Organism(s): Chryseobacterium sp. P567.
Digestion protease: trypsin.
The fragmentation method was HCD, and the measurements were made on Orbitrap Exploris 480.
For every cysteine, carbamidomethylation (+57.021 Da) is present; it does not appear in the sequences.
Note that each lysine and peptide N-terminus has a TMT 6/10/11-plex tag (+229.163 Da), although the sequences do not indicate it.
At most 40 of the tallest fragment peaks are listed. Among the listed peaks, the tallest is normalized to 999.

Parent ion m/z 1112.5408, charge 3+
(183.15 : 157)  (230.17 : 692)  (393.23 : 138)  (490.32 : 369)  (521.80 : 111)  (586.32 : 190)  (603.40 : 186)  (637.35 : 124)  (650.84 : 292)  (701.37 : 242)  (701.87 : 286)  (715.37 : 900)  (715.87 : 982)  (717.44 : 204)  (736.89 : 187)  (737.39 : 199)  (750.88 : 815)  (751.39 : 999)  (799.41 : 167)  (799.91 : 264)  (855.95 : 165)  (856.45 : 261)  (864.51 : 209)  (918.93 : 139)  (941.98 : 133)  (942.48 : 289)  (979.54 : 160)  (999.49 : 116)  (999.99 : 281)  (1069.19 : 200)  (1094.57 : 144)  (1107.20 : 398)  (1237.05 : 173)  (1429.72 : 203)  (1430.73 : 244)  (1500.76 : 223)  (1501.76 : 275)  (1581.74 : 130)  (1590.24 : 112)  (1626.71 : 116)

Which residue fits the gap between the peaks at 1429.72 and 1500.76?
A gap of 71.04 fits alanine (A), residue mass 71.04.

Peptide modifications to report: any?
Negative.

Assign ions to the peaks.
* 490.32 = y2
* 603.40 = y3
* 717.44 = y4
* 864.51 = y5
* 979.54 = y6
* 1094.57 = y7
* 393.23 = b1
* 521.80 = b4²⁺
* 586.32 = b5²⁺
* 650.84 = b6²⁺
* 1429.72 = b7
* 715.37 = b7²⁺
* 1500.76 = b8
* 750.88 = b8²⁺
* 799.41 = b9²⁺
* 855.95 = b10²⁺
* 941.98 = b12²⁺
* 999.49 = b13²⁺
* 230.17 = tag ion
* 715.87 = b7²⁺ 13C
* 751.39 = b8²⁺ 13C
* 799.91 = b9²⁺ 13C
* 856.45 = b10²⁺ 13C
* 942.48 = b12²⁺ 13C
* 1430.73 = b7 13C
* 1501.76 = b8 13C

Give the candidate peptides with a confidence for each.
YYKEEEEAPLGDDEDDDFNLKN (very high, 99%)

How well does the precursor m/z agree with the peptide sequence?
The m/z calculates to 1112.5397, so the error is +1.0 ppm.